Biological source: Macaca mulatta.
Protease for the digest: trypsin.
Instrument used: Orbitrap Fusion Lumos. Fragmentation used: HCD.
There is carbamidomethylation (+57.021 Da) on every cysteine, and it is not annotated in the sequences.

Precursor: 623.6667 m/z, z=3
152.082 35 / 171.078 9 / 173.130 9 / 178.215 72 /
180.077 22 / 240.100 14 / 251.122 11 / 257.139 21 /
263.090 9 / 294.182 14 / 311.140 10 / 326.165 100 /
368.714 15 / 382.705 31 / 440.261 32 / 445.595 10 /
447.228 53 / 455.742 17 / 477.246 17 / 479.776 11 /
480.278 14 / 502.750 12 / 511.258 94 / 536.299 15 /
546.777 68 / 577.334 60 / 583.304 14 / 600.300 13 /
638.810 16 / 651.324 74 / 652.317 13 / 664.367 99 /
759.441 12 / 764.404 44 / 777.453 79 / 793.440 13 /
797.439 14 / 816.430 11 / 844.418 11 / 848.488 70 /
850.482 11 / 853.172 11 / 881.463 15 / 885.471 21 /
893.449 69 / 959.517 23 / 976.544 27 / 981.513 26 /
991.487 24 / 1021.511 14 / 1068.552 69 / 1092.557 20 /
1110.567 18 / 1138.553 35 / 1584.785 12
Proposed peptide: HRLEDIEQALSPSVFK (confidence 0.99)
Calculated mass: 1867.9792 Da
Precursor error: -0.5 ppm
Bond coverage: 10 of 15
Precursor neutral mass: 1867.978 Da
Residues whose order the peaks leave open: H1-E4, S13-V14, F15-K16
Peak identities:
152.082 35 <?> / 171.078 9 <?> / 173.130 9 <?> / 178.215 72 <?> /
180.077 22 <?> / 240.100 14 <?> / 251.122 11 <?> / 257.139 21 <?> /
263.090 9 <?> / 294.182 14 <y2> / 311.140 10 <?> / 326.165 100 <b5++> /
368.714 15 <?> / 382.705 31 <b6++> / 440.261 32 <?> / 445.595 10 <?> /
447.228 53 <b7++> / 455.742 17 <?> / 477.246 17 <?> / 479.776 11 <y9-H2O++> /
480.278 14 <y4> / 502.750 12 <b8-NH3++> / 511.258 94 <b8++> / 536.299 15 <b4> /
546.777 68 <b9++> / 577.334 60 <y5> / 583.304 14 <?> / 600.300 13 <?> /
638.810 16 <?> / 651.324 74 <b5> / 652.317 13 <?> / 664.367 99 <y6> /
759.441 12 <y7-H2O> / 764.404 44 <b6> / 777.453 79 <y7> / 793.440 13 <?> /
797.439 14 <?> / 816.430 11 <?> / 844.418 11 <?> / 848.488 70 <y8> /
850.482 11 <?> / 853.172 11 <?> / 881.463 15 <?> / 885.471 21 <?> /
893.449 69 <b7> / 959.517 23 <y9-NH3> / 976.544 27 <y9> / 981.513 26 <?> /
991.487 24 <?> / 1021.511 14 <b8> / 1068.552 69 <?> / 1092.557 20 <b9> /
1110.567 18 <?> / 1138.553 35 <?> / 1584.785 12 <?>